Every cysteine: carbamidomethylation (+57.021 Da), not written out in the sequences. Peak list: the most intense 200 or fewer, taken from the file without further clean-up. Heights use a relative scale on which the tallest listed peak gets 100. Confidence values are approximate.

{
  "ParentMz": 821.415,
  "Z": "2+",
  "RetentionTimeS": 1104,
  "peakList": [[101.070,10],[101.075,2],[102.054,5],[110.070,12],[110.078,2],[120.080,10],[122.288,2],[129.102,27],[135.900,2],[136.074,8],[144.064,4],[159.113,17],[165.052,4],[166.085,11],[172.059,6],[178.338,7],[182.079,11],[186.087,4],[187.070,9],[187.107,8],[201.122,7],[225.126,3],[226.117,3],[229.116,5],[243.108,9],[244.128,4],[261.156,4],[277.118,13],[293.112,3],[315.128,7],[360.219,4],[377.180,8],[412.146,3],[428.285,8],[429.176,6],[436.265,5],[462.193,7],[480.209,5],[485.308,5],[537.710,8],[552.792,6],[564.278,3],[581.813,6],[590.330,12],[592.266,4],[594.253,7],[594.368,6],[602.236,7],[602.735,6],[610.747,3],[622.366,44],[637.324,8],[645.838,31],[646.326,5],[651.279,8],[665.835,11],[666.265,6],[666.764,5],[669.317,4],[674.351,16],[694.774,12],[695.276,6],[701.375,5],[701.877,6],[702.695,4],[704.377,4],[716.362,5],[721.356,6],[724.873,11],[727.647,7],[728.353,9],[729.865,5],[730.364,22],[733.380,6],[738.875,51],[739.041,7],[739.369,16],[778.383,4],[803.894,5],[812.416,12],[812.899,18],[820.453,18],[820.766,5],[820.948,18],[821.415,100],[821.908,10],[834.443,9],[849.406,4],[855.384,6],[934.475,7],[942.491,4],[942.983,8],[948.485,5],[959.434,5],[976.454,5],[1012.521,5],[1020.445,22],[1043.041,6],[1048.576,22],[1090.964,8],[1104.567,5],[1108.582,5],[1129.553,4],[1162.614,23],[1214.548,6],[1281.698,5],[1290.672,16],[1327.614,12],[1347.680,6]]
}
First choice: SVKLGHPDTLNQGEF [99%]
Modified residues: none
Share of listed intensity explained: 59%
Bond coverage: 12 of 14
Protein's organism: Homo sapiens
Ion assignments: {"101.070": "immonium Q", "102.054": "immonium E", "110.070": "immonium H", "120.080": "immonium F", "159.113": "a2", "166.085": "y1", "186.087": "int QG", "187.070": "int GE", "187.107": "b2", "243.108": "int NQ", "277.118": "y2-H2O", "315.128": "int QGE", "360.219": "b7++", "428.285": "b4", "436.265": "int KLGH", "462.193": "y4-H2O", "480.209": "y4", "485.308": "b5", "581.813": "b11++", "594.253": "y5", "594.368": "a6", "622.366": "b6", "637.324": "b12-NH3++", "645.838": "b12++", "665.835": "b13-NH3++", "669.317": "int PDTLNQ", "674.351": "b13++", "728.353": "y13++", "729.865": "b14-H2O++", "730.364": "b14-NH3++", "738.875": "b14++", "812.416": "p-H2O++", "812.899": "p-NH3++", "821.415": "p++", "834.443": "b8", "1020.445": "y9", "1048.576": "b10", "1162.614": "b11", "1214.548": "y11", "1290.672": "b12", "1327.614": "y12", "1347.680": "b13"}

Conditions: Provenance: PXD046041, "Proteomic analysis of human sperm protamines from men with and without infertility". Sample: Homo sapiens. Hypotonic sperm lysis, reduction/alkylation, HCl acid extraction and TCA precipitation of protamines; SDS-PAGE protamine 1/2 bands digested with trypsin, chymotrypsin or elastase; nanoLC C18 30 min gradient, Orbitrap Fusion Lumos data-dependent MS/MS. Conditions of this sample: material: sperm; extract: acid-extracted protamines, gel bands of protamine 1 and 2. Peptides were generated by digestion with chymotrypsin. For these measurements the instrument was Orbitrap Fusion Lumos.